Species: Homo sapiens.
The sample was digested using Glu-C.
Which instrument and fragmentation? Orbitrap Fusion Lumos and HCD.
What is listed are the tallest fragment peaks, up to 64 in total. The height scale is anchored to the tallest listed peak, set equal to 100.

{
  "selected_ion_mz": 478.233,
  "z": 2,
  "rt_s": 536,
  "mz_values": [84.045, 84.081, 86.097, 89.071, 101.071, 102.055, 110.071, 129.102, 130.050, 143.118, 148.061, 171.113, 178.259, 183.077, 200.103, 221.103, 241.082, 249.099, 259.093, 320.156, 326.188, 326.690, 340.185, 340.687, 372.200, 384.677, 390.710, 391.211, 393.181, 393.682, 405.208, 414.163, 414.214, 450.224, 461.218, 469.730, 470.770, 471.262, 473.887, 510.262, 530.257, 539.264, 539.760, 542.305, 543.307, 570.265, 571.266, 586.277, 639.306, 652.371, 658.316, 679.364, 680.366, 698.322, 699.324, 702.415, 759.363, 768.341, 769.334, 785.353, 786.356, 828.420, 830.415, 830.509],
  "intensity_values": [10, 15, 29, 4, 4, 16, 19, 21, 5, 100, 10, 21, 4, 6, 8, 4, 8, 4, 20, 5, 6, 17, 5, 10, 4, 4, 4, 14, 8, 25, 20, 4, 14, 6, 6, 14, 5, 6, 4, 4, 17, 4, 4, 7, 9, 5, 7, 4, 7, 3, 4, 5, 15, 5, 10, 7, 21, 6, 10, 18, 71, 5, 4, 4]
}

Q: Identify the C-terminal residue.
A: E, that is, glutamate.

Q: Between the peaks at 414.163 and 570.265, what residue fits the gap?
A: Delta = 156.102; match: arginine (R) (residue mass 156.101).

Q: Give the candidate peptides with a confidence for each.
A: GLSQRHEE - near certain, 99%

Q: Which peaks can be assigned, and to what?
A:
y(1): 148.061
y(3): 414.163
y(4): 570.265
y(5): 698.322
y(6): 785.353
y(6)^2: 393.181
b(2): 171.113
b(5): 542.305
b(6): 679.364
b(6)^2: 340.185
y(1)-H2O: 130.050
y(2)-H2O: 259.093
a(2): 143.118
internal SQR: 372.200
E-H2O immonium: 84.045
L/I immonium: 86.097
Q immonium: 101.071
E immonium: 102.055
H immonium: 110.071

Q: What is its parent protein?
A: Myosin-9 (MYH9, P35579), residues 1396 to 1403.

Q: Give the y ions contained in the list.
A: y1, y3, y4, y5 and y6.